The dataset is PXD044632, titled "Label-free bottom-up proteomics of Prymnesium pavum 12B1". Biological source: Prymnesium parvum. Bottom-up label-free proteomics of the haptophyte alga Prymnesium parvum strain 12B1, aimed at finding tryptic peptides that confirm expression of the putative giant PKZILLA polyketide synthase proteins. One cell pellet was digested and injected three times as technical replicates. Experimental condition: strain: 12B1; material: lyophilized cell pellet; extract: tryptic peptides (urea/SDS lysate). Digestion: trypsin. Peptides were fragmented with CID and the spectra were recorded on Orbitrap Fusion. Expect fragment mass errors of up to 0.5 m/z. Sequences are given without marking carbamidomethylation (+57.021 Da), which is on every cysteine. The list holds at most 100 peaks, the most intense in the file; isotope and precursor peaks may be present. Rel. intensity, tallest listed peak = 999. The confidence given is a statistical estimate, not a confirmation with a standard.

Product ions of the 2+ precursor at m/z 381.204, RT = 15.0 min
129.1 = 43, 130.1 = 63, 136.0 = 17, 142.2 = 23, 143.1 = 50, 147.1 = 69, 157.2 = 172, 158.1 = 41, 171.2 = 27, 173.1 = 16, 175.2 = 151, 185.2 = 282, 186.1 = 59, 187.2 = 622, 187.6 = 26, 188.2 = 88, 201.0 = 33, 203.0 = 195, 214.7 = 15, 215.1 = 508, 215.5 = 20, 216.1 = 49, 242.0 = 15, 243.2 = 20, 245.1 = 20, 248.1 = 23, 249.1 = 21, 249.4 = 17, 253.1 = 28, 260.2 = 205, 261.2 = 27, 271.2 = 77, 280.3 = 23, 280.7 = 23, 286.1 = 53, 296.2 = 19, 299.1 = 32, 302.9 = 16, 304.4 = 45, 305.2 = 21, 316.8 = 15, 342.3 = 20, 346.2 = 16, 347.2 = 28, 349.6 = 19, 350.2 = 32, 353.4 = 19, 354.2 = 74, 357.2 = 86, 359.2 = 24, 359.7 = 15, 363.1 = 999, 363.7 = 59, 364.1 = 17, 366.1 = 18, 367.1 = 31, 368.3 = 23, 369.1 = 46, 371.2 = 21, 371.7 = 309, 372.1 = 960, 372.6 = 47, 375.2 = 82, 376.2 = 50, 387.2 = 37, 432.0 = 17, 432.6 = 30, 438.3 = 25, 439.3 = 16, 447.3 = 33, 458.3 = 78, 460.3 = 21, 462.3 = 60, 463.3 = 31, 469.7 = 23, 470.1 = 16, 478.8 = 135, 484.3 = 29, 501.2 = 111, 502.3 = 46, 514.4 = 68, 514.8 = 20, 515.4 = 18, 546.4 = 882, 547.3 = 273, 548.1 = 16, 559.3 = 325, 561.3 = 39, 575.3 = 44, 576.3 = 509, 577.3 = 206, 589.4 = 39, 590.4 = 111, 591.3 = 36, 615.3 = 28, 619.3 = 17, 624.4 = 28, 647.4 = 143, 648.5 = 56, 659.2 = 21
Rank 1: LADSDLK - 95%
Formula: C32H56N8O13
Calculated monoisotopic mass: 760.3967 Da
Bond coverage: 5 of 6
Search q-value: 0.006
Organism: Prymnesium parvum
Order not shown by the fragments: L1-A2
Peaks accounted for:
m/z 147.1: y1
m/z 260.2: y2
m/z 375.2: y3
m/z 462.3: y4
m/z 185.2: b2
m/z 387.2: b4
m/z 615.3: b6
m/z 357.2: y3-H2O
m/z 484.3: b5-H2O
m/z 157.2: a2
m/z 372.1: precursor-H2O^2+